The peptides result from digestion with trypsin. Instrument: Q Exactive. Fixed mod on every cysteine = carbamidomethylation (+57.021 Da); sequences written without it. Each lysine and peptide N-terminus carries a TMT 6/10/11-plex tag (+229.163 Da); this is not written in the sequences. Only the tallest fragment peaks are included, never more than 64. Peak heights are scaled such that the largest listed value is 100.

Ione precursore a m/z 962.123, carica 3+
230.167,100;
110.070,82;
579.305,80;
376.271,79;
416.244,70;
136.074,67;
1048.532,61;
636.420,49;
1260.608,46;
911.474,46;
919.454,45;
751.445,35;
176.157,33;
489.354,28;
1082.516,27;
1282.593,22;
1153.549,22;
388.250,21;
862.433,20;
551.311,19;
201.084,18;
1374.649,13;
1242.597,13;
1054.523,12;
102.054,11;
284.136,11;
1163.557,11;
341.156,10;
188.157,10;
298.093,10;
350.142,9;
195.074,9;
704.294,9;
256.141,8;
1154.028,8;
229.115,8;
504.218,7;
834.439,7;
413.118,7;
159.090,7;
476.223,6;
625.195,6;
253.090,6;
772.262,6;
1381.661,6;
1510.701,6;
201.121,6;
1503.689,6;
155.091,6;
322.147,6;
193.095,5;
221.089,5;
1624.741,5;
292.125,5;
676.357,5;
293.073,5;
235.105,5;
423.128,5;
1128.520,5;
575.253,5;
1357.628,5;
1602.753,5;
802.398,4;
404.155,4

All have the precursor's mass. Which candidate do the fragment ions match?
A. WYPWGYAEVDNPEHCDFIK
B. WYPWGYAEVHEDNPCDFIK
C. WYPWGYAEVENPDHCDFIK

The answer is C.

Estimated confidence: 99%
Fragment ions: y1 (376.27), y2 (489.35), y3 (636.42), y4 (751.45), y5 (911.47), y6 (1048.53), y7 (1163.56), y8 (1260.61), y9 (1374.65), y10 (1503.69), y11 (1602.75), b1 (416.24), b2 (579.31), b3 (676.36), b4 (862.43), b5 (919.45), b6 (1082.52), b7 (1153.55), b8 (1282.59), b9 (1381.66), b10 (1510.70), b11 (1624.74), y8-H2O (1242.60), y9-NH3 (1357.63), a1 (388.25), a2 (551.31), a4 (834.44), a6 (1054.52), internal GY-CO (193.10), internal AE (201.08), internal EV-CO (201.12), internal GY (221.09), internal EV (229.12), internal YA (235.11), internal DH (253.09), internal PW-CO (256.14), internal PW (284.14), internal GYA (292.13), internal HC (298.09), internal PWG (341.16), internal PDH (350.14), internal DHC (413.12), internal CDF (423.13), internal YPWG (504.22), internal PWGYA (575.25), internal PDHCD (625.20), internal PWGYAE (704.29), internal PDHCDF (772.26), immonium E (102.05), immonium H (110.07), immonium Y (136.07), immonium W (159.09), whole tag (230.17)